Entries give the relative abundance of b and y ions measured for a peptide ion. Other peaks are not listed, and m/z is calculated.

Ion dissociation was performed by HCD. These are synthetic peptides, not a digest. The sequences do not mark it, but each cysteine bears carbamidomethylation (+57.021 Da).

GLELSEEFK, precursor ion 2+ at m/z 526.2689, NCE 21
* 147.113 -> 50 <y1>,
* 171.113 -> 600 <b2>,
* 294.181 -> 80 <y2>,
* 300.155 -> 410 <b3>,
* 320.153 -> 20 <y5(2+)>,
* 413.239 -> 120 <b4>,
* 423.224 -> 80 <y3>,
* 441.216 -> 190 <y7(2+)>,
* 497.758 -> 30 <y8(2+)>,
* 500.271 -> 50 <b5>,
* 552.266 -> 130 <y4>,
* 639.298 -> 650 <y5>,
* 752.383 -> 700 <y6>,
* 758.357 -> 10 <b7>,
* 881.425 -> 1000 <y7>,
* 905.425 -> 20 <b8>

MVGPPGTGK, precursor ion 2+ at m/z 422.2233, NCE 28
* 147.113 -> 30 <y1>,
* 231.116 -> 170 <b2>,
* 278.658 -> 50 <y6(2+)>,
* 288.138 -> 30 <b3>,
* 305.182 -> 20 <y3>,
* 307.169 -> 20 <y7(2+)>,
* 362.203 -> 30 <y4>,
* 459.256 -> 150 <y5>,
* 556.309 -> 160 <y6>,
* 613.330 -> 1000 <y7>,
* 712.399 -> 170 <y8>

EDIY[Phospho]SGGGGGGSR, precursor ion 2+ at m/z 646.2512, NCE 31
* 175.119 -> 30 <y1>,
* 245.077 -> 290 <b2>,
* 262.151 -> 20 <y2>,
* 319.172 -> 30 <y3>,
* 358.161 -> 70 <b3>,
* 376.194 -> 50 <y4>,
* 433.215 -> 80 <y5>,
* 467.674 -> 30 <y10(2+)>,
* 490.237 -> 130 <y6>,
* 524.216 -> 290 <y11(2+)>,
* 547.258 -> 210 <y7>,
* 581.730 -> 10 <y12(2+)>,
* 601.191 -> 40 <b4>,
* 604.280 -> 560 <y8>,
* 691.312 -> 1000 <y9>,
* 934.341 -> 670 <y10>,
* 1047.426 -> 60 <y11>,
* 1162.453 -> 10 <y12>

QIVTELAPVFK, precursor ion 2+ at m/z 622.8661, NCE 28
* 147.113 -> 160 <y1>,
* 242.150 -> 940 <b2>,
* 294.181 -> 360 <y2>,
* 341.218 -> 290 <b3>,
* 393.250 -> 40 <y3>,
* 402.237 -> 10 <y7(2+)>,
* 442.266 -> 40 <b4>,
* 452.761 -> 250 <y8(2+)>,
* 490.302 -> 1000 <y4>,
* 502.295 -> 50 <y9(2+)>,
* 561.340 -> 630 <y5>,
* 571.309 -> 40 <b5>,
* 674.424 -> 700 <y6>,
* 684.393 -> 30 <b6>,
* 755.430 -> 30 <b7>,
* 803.466 -> 460 <y7>,
* 904.514 -> 960 <y8>,
* 1003.582 -> 970 <y9>,
* 1116.666 -> 30 <y10>

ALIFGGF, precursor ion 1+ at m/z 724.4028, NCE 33
* 166.086 -> 300 <y1>,
* 185.128 -> 930 <b2>,
* 223.108 -> 470 <y2>,
* 280.129 -> 300 <y3>,
* 298.213 -> 1000 <b3>,
* 427.198 -> 500 <y4>,
* 445.281 -> 50 <b4>,
* 502.302 -> 40 <b5>,
* 540.282 -> 110 <y5>,
* 559.324 -> 30 <b6>

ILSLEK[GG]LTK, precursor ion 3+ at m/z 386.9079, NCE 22
* 147.113 -> 240 <y1>,
* 227.175 -> 430 <b2>,
* 248.160 -> 280 <y2>,
* 302.195 -> 30 <y4(2+)>,
* 314.207 -> 100 <b3>,
* 361.245 -> 210 <y3>,
* 366.716 -> 50 <y5(2+)>,
* 423.258 -> 260 <y6(2+)>,
* 466.774 -> 1000 <y7(2+)>,
* 523.316 -> 660 <y8(2+)>,
* 603.382 -> 200 <y4>,
* 732.425 -> 690 <y5>,
* 798.472 -> 50 <b6>,
* 845.509 -> 150 <y6>,
* 932.541 -> 160 <y7>

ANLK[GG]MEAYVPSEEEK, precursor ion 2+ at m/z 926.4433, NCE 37
* 147.113 -> 70 <y1>,
* 186.087 -> 290 <b2>,
* 276.155 -> 70 <y2>,
* 299.171 -> 70 <b3>,
* 405.198 -> 70 <y3>,
* 534.241 -> 80 <y4>,
* 541.309 -> 20 <b4>,
* 616.311 -> 20 <b10(2+)>,
* 621.273 -> 120 <y5>,
* 718.325 -> 1000 <y6>,
* 817.394 -> 140 <y7>,
* 980.457 -> 40 <y8>,
* 1051.494 -> 40 <y9>,
* 1180.537 -> 30 <y10>,
* 1311.577 -> 40 <y11>

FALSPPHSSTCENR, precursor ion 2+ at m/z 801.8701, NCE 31
* 175.119 -> 20 <y1>,
* 219.113 -> 200 <b2>,
* 289.162 -> 60 <y2>,
* 332.197 -> 30 <b3>,
* 419.229 -> 30 <b4>,
* 495.707 -> 170 <y8(2+)>,
* 544.233 -> 120 <y9(2+)>,
* 578.235 -> 20 <y4>,
* 592.759 -> 1000 <y10(2+)>,
* 593.271 -> 640 <b11(2+)>,
* 636.275 -> 170 <y11(2+)>,
* 766.315 -> 80 <y6>,
* 853.347 -> 160 <y7>,
* 990.406 -> 120 <y8>,
* 1087.458 -> 270 <y9>,
* 1184.511 -> 310 <y10>,
* 1185.536 -> 210 <b11>,
* 1271.543 -> 110 <y11>

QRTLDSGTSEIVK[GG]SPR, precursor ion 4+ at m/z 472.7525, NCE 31
* 175.119 -> 140 <y1>,
* 272.172 -> 240 <y2>,
* 285.167 -> 80 <b2>,
* 301.174 -> 130 <y4(2+)>,
* 307.666 -> 80 <b5(2+)>,
* 350.709 -> 170 <y5(2+)>,
* 359.204 -> 620 <y3>,
* 386.215 -> 160 <b3>,
* 407.251 -> 70 <y6(2+)>,
* 430.217 -> 20 <b8(2+)>,
* 471.772 -> 40 <y7(2+)>,
* 499.299 -> 140 <b4>,
* 565.812 -> 50 <y9(2+)>,
* 594.323 -> 50 <y10(2+)>,
* 601.342 -> 1000 <y4>,
* 614.326 -> 300 <b5>,
* 637.839 -> 30 <y11(2+)>,
* 700.410 -> 680 <y5>,
* 758.379 -> 100 <b7>,
* 813.494 -> 260 <y6>,
* 859.427 -> 70 <b8>,
* 942.537 -> 100 <y7>,
* 946.459 -> 30 <b9>,
* 1029.569 -> 100 <y8>,
* 1075.501 -> 120 <b10>

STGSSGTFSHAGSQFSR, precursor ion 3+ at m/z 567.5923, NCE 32
* 175.119 -> 50 <y1>,
* 189.087 -> 310 <b2>,
* 246.108 -> 40 <b3>,
* 262.151 -> 30 <y2>,
* 333.140 -> 30 <b4>,
* 409.219 -> 40 <y3>,
* 445.217 -> 140 <y8(2+)>,
* 488.733 -> 100 <y9(2+)>,
* 537.278 -> 30 <y4>,
* 562.268 -> 140 <y10(2+)>,
* 612.791 -> 110 <y11(2+)>,
* 624.310 -> 50 <y5>,
* 641.302 -> 290 <y12(2+)>,
* 681.331 -> 360 <y6>,
* 684.818 -> 370 <y13(2+)>,
* 728.334 -> 260 <y14(2+)>,
* 752.369 -> 390 <y7>,
* 756.845 -> 1000 <y15(2+)>,
* 807.369 -> 30 <y16(2+)>,
* 889.427 -> 170 <y8>,
* 976.460 -> 180 <y9>,
* 1123.528 -> 70 <y10>,
* 1224.576 -> 10 <y11>,
* 1281.597 -> 10 <y12>